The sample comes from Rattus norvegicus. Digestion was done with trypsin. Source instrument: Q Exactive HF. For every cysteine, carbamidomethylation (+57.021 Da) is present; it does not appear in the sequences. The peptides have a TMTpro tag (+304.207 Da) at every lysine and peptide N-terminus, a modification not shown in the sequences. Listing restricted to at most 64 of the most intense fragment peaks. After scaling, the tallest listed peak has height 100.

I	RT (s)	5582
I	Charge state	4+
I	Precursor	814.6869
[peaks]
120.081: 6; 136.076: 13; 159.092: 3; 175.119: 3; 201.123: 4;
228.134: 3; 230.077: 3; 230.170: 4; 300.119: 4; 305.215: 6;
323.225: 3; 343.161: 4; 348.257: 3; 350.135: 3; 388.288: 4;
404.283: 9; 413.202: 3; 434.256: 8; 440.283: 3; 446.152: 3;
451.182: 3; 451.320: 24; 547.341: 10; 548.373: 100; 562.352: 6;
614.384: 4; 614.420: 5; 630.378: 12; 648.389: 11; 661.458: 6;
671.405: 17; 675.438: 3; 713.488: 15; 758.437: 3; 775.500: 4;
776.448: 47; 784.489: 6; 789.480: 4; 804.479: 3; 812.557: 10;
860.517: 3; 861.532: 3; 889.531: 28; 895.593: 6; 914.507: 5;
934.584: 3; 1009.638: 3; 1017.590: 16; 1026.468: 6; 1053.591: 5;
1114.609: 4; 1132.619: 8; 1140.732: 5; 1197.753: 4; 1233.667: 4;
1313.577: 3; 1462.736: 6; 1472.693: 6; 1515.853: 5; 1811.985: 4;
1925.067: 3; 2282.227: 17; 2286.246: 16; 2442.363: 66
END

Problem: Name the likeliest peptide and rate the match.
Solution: EITQIQDTNDINDITYADLNLPK
Certainty: almost certain

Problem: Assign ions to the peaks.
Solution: {"136.08": "imm. Y", "228.13": "int(IN)", "230.08": "int(ND)", "305.22": "cleaved tag", "343.16": "int(NDI)", "350.14": "int(YAD)", "434.26": "b(1)", "446.15": "int(DTND)", "451.18": "int(TYAD)", "451.32": "y(1)", "547.34": "b(2)", "548.37": "y(2)", "630.38": "b(3)-H2O", "648.39": "b(3)", "661.46": "y(3)", "758.44": "b(4)-H2O", "775.50": "y(4)", "776.45": "b(4)", "861.53": "a(5)", "889.53": "b(5)", "1017.59": "b(6)", "1114.61": "b(7)-H2O", "1132.62": "b(7)", "1233.67": "b(8)", "1462.74": "b(10)"}

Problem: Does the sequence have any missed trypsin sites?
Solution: No, none.

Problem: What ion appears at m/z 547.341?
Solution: m/z 547.341 is identified as b(2), representing the first 2 residues (EI), charge 1+.

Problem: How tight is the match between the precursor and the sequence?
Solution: Referenced to the computed m/z of 814.6865, the error is +0.5 ppm.

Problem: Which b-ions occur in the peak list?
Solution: b1, b2, b3, b4, b5, b6, b7, b8 and b10.